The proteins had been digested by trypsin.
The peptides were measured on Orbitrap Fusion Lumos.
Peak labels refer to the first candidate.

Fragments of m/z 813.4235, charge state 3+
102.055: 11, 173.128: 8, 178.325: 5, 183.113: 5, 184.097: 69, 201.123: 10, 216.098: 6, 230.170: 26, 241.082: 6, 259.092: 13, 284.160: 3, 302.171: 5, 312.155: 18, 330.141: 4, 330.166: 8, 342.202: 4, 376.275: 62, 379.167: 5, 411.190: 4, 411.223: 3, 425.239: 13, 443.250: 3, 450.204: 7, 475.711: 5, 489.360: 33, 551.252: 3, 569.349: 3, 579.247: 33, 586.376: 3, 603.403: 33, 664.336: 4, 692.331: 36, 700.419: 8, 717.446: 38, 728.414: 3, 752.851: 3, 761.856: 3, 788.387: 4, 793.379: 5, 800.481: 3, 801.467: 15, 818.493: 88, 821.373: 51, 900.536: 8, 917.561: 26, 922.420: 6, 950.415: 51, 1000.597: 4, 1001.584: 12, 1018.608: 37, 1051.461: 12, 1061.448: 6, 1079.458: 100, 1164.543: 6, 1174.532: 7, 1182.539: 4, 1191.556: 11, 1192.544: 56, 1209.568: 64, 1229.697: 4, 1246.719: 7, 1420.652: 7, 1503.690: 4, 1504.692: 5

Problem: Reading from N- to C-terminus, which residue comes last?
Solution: The residue is lysine (K).

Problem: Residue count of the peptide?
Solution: Residues: 16.

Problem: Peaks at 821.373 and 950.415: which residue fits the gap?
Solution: Gap 129.042: glutamate (E), residue mass 129.043.

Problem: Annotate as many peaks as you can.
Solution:
376.275: y1
489.360: y2
603.403: y3
717.446: y4
818.493: y5
917.561: y6
1018.608: y7
1246.719: y8
379.167: b1
450.204: b2
579.247: b3
692.331: b4
821.373: b5
950.415: b6
1079.458: b7
1192.544: b8
1420.652: b9
586.376: y3-NH3
700.419: y4-NH3
800.481: y5-H2O
801.467: y5-NH3
900.536: y6-NH3
1000.597: y7-H2O
1001.584: y7-NH3
1229.697: y8-NH3
1061.448: b7-H2O
1174.532: b8-H2O
1503.690: b10-H2O
551.252: a3
664.336: a4
793.379: a5
922.420: a6
1051.461: a7
1164.543: a8
173.128: internal TV-CO
183.113: internal TV-H2O
201.123: internal TV
216.098: internal TN
241.082: internal EE-H2O
259.092: internal EE
284.160: internal TVT-H2O
302.171: internal TVT
312.155: internal K(+100.02)T-H2O
330.141: internal TNN
330.166: internal K(+100.02)T
342.202: internal LK(+100.02)
425.239: internal LK(+100.02)T-H2O
443.250: internal LK(+100.02)T
102.055: imm E
230.170: whole tag
1504.692: b10-H2O 13C

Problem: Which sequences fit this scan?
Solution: (+229.16)-C(+45.99)AELEEELK(+100.02)TVTNNLK(+229.16)
Conf.: good, 90%